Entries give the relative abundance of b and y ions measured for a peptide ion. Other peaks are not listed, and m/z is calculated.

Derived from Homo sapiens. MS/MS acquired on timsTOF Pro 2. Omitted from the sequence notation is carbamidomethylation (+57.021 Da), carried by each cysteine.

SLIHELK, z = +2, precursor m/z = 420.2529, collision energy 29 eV
260.197	100	y_2
314.207	59	b_3
389.239	74	y_3
526.298	68	y_4
580.309	26	b_5
639.382	75	y_5

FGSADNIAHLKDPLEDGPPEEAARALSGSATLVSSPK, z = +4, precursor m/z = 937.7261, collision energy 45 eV
244.166	91	y_2
292.129	55	b_3
331.198	8	y_3
418.230	74	y_4
517.298	100	y_5
592.236	49	b_6
630.382	68	y_6
683.841	82	b_13++
687.391	40	y_14++
731.430	77	y_7
776.357	33	b_8
802.467	37	y_8
862.418	18	b_16++
889.499	46	y_9
939.455	96	b_18++
946.520	83	y_10
987.981	54	b_19++
1033.552	64	y_11
1052.503	57	b_20++
1070.548	43	y_22++
1117.024	68	b_21++
1146.636	90	y_12
1152.543	49	b_22++
1154.595	18	b_11
1188.061	60	b_23++
1217.674	65	y_13

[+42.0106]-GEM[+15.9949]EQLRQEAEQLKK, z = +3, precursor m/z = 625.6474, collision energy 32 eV
229.082	23	b_2
376.117	39	b_3
388.292	33	y_3
451.705	34	b_7++
505.160	19	b_4
516.350	17	y_4
565.320	100	y_9++
580.256	27	b_9++
621.862	57	y_10++
633.218	20	b_5
645.393	19	y_5
685.891	57	y_11++
716.430	27	y_6
746.303	41	b_6
750.412	98	y_12++
800.867	16	b_13++
823.930	27	y_13++
845.473	26	y_7
888.451	24	y_14++
902.404	21	b_7
973.531	28	y_8
1030.462	24	b_8
1230.542	17	b_10
1359.584	16	b_11
1487.643	15	b_12
1600.727	22	b_13

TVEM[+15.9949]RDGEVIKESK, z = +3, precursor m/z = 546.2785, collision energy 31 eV
330.166	61	b_3
363.187	75	y_3
477.201	49	b_4
491.282	20	y_4
502.767	100	y_9++
604.366	45	y_5
702.345	53	b_12++
703.435	53	y_6
832.477	65	y_7
889.499	59	y_8
1004.526	58	y_9

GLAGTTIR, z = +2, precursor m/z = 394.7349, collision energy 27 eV
288.203	34	y_2
389.251	27	y_3
490.298	19	y_4
547.320	100	y_5
618.357	78	y_6

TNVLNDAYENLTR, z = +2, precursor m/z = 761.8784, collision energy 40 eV
276.167	100	y_2
315.166	65	b_3
389.251	55	y_3
632.336	53	y_5
795.400	47	y_6
866.437	47	y_7
891.421	18	b_8
981.464	22	y_8
1020.463	33	b_9
1095.506	50	y_9
1208.591	74	y_10
1247.590	52	b_11
1307.659	43	y_11

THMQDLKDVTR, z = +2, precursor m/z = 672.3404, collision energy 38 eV
239.114	65	b_2
370.154	49	b_3
375.235	53	y_3
490.262	45	y_4
498.213	100	b_4
613.240	18	b_5
618.357	87	y_5
726.324	94	b_6
731.441	42	y_6
846.468	29	y_7
854.419	6	b_7
969.446	70	b_8
974.527	73	y_8
1068.514	48	b_9
1105.567	83	y_9

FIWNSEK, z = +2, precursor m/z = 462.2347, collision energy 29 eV
261.160	18	b_2
363.187	38	y_3
477.230	18	y_4
648.314	16	b_5
663.310	100	y_5
776.394	64	y_6

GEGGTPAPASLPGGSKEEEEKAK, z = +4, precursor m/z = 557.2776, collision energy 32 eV
346.245	78	y_3
570.252	53	b_7
596.296	95	y_11++
604.330	58	y_5
644.823	100	y_12++
744.881	100	y_14++
862.415	79	y_7
938.458	24	b_11
1077.542	60	y_9

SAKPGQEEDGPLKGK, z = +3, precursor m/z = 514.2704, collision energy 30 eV
285.156	100	b_6++
332.229	67	y_3
441.246	69	b_5
445.313	64	y_4
542.366	76	y_5
569.304	39	b_6
599.388	38	y_6
627.820	60	y_12++
669.338	42	b_13++
691.867	70	y_13++
698.347	46	b_7
714.414	20	y_7
727.386	50	y_14++
827.389	23	b_8
843.457	24	y_8
942.416	31	b_9
972.500	17	y_9
999.438	55	b_10
1209.575	36	b_12

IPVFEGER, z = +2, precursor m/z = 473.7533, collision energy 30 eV
361.183	68	y_3
457.281	61	b_4
490.226	35	y_4
637.294	70	y_5
736.362	18	y_6
833.415	100	y_7

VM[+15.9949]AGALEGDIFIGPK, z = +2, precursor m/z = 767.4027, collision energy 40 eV
244.166	45	y_2
247.111	49	b_2
301.187	100	y_3
414.271	55	y_4
446.207	40	b_5
559.291	64	b_6
846.472	62	y_8
973.466	43	b_10
975.515	51	y_9
1088.599	67	y_10
1120.534	38	b_11
1159.636	36	y_11
1216.657	14	y_12
1287.694	38	y_13

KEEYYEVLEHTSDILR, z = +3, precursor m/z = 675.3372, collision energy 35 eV
258.145	50	b_2
401.287	63	y_3
421.230	64	y_7++
421.682	53	b_6++
485.751	55	y_8++
516.314	69	y_4
542.293	40	y_9++
550.251	38	b_4
591.828	51	y_10++
603.346	100	y_5
656.349	61	y_11++
660.809	7	b_10++
704.394	90	y_6
711.333	44	b_11++
713.314	56	b_5
737.880	52	y_12++
812.362	99	b_13++
819.412	54	y_13++
841.453	96	y_7
842.357	44	b_6
868.904	65	b_14++
883.933	52	y_14++
941.425	58	b_7
948.455	43	y_15++
970.495	5	y_8
1054.509	21	b_8
1083.579	54	y_9
1182.648	50	y_10
1183.552	27	b_9
1311.690	28	y_11

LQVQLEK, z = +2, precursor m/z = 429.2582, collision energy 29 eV
341.218	41	b_3
389.239	60	y_3
469.277	59	b_4
517.298	65	y_4
616.366	100	y_5
711.404	48	b_6
744.425	81	y_6